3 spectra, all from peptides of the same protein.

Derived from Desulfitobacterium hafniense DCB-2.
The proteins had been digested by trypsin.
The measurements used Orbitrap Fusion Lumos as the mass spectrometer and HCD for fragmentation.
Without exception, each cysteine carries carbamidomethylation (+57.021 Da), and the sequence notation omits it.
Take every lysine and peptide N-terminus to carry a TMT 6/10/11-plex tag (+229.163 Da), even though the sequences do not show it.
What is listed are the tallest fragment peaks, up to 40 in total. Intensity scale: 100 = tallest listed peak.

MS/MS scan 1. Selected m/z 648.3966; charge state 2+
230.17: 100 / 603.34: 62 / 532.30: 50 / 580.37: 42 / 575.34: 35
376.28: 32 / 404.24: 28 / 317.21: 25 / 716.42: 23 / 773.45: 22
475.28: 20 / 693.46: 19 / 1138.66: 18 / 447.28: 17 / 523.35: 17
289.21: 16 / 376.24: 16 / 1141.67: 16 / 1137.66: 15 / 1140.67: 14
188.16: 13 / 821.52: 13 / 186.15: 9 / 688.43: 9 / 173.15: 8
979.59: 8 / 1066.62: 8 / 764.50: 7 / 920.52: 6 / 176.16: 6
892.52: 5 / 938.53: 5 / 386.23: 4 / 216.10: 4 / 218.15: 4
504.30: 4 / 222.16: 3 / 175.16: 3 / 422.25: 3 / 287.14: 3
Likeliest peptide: SSAGALGFK (firm)
Peak annotations:
230.17: 100 "tag ion" / 603.34: 62 "b5" / 532.30: 50 "b4" / 580.37: 42 "y3" / 575.34: 35 "a5"
376.28: 32 "y1" / 404.24: 28 "b2" / 317.21: 25 "b1" / 716.42: 23 "b6" / 773.45: 22 "b7"
475.28: 20 "b3" / 693.46: 19 "y4" / 1138.66: 18 "none" / 447.28: 17 "a3" / 523.35: 17 "y2"
289.21: 16 "a1" / 376.24: 16 "a2" / 1141.67: 16 "none" / 1137.66: 15 "none" / 1140.67: 14 "none"
188.16: 13 "none" / 821.52: 13 "y6" / 186.15: 9 "none" / 688.43: 9 "a6" / 173.15: 8 "none"
979.59: 8 "y8" / 1066.62: 8 "none" / 764.50: 7 "y5" / 920.52: 6 "b8" / 176.16: 6 "none"
892.52: 5 "a8" / 938.53: 5 "none" / 386.23: 4 "b2-H2O" / 216.10: 4 "internal SAG" / 218.15: 4 "none"
504.30: 4 "a4" / 222.16: 3 "none" / 175.16: 3 "none" / 422.25: 3 "none" / 287.14: 3 "internal SAGA"

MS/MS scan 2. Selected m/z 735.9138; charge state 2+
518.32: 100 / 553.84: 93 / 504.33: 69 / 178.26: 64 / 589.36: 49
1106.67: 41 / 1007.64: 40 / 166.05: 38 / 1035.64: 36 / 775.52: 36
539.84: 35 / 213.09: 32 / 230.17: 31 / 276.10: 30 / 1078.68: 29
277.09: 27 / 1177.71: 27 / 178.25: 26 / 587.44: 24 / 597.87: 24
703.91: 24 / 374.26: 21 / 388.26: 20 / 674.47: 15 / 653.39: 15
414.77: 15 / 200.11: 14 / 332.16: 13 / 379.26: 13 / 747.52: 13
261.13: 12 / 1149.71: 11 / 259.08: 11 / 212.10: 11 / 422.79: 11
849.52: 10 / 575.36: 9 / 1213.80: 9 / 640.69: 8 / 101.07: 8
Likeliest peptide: KSTPYAAQM[+15.9949] (firm)
Peak annotations:
518.32: 100 "b5++" / 553.84: 93 "b6++" / 504.33: 69 "none" / 178.26: 64 "none" / 589.36: 49 "b7++"
1106.67: 41 "b6" / 1007.64: 40 "a5" / 166.05: 38 "y1" / 1035.64: 36 "b5" / 775.52: 36 "b3"
539.84: 35 "none" / 213.09: 32 "none" / 230.17: 31 "tag ion" / 276.10: 30 "y2-H2O" / 1078.68: 29 "a6"
277.09: 27 "y2-NH3" / 1177.71: 27 "b7" / 178.25: 26 "none" / 587.44: 24 "b1" / 597.87: 24 "none"
703.91: 24 "precursor-CH4SO++" / 374.26: 21 "none" / 388.26: 20 "none" / 674.47: 15 "b2" / 653.39: 15 "b8++"
414.77: 15 "none" / 200.11: 14 "internal AQ" / 332.16: 13 "internal PYA" / 379.26: 13 "none" / 747.52: 13 "a3"
261.13: 12 "internal PY" / 1149.71: 11 "a7" / 259.08: 11 "none" / 212.10: 11 "none" / 422.79: 11 "none"
849.52: 10 "none" / 575.36: 9 "none" / 1213.80: 9 "none" / 640.69: 8 "none" / 101.07: 8 "immonium Q"

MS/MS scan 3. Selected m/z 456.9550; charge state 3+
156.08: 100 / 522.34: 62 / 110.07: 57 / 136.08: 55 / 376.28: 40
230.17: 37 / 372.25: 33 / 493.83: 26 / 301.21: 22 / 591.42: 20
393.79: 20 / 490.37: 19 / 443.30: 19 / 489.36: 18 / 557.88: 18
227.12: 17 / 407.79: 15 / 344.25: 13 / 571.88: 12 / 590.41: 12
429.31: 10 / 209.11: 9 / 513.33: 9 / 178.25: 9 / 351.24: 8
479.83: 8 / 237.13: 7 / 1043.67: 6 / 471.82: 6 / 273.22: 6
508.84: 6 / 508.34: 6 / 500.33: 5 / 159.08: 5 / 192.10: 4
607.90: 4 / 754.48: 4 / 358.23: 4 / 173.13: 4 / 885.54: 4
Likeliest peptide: KNIATGVAH (firm)
Peak annotations:
156.08: 100 "y1" / 522.34: 62 "b6++" / 110.07: 57 "immonium H" / 136.08: 55 "none" / 376.28: 40 "none"
230.17: 37 "tag ion" / 372.25: 33 "none" / 493.83: 26 "b5++" / 301.21: 22 "none" / 591.42: 20 "none"
393.79: 20 "none" / 490.37: 19 "none" / 443.30: 19 "b4++" / 489.36: 18 "none" / 557.88: 18 "none"
227.12: 17 "y2" / 407.79: 15 "b3++" / 344.25: 13 "none" / 571.88: 12 "b7++" / 590.41: 12 "none"
429.31: 10 "none" / 209.11: 9 "y2-H2O" / 513.33: 9 "b6-H2O++" / 178.25: 9 "none" / 351.24: 8 "b2++"
479.83: 8 "none" / 237.13: 7 "none" / 1043.67: 6 "b6" / 471.82: 6 "none" / 273.22: 6 "none"
508.84: 6 "none" / 508.34: 6 "none" / 500.33: 5 "none" / 159.08: 5 "internal TG" / 192.10: 4 "none"
607.90: 4 "none" / 754.48: 4 "none" / 358.23: 4 "none" / 173.13: 4 "none" / 885.54: 4 "none"

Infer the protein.
Small ribosomal subunit protein uS11 (rpsK, B8G1Z2).

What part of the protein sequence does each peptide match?
KNIATGVAH (14-22), SSAGALGFK (45-53), KSTPYAAQM (57-65).

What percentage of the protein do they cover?
covered=27; length=129 residues; coverage=21%